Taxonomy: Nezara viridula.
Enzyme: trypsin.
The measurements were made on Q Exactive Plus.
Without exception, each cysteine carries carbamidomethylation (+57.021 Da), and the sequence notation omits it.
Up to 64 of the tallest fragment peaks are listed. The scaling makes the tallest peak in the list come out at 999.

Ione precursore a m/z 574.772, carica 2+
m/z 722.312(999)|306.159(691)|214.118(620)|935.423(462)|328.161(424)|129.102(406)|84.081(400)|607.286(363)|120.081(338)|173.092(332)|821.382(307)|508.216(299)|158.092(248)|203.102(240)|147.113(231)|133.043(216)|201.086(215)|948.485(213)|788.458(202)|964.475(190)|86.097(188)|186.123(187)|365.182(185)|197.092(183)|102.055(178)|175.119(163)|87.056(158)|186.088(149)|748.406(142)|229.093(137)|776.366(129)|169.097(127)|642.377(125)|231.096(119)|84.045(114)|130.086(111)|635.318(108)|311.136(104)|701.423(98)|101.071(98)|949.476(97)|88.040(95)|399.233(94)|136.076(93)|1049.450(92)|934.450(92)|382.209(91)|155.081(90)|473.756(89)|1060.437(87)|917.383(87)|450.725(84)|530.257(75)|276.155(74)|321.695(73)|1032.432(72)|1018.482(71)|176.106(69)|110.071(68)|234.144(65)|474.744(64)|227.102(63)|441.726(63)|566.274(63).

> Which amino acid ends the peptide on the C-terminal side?
Arginine (R)

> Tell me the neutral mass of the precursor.
Applying (m/z − 1.00728) × 2 yields 1147.529 Da.

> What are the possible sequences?
VNNVDVSDMR
Certainty: almost certain

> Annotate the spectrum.
175.119,y1
306.159,y2
508.216,y4
607.286,y5
722.312,y6
821.382,y7
935.423,y8
214.118,b2
328.161,b3
158.092,y1-NH3
1032.432,y9-NH3
197.092,b2-NH3
311.136,b3-NH3
186.123,a2
229.093,int. NN
87.056,imm. N
88.040,imm. D

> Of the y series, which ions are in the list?
y1, y2, y4, y5, y6, y7 and y8.

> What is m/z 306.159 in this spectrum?
At m/z 306.159 the ion is y2, which denotes the last 2 residues (MR), charge 1+.

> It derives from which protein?
PDZ and LIM domain protein Zasp (NEZAVI_LOCUS10999, A0A9P0MSX1), residues 56 to 65.

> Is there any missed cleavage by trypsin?
Zero missed sites.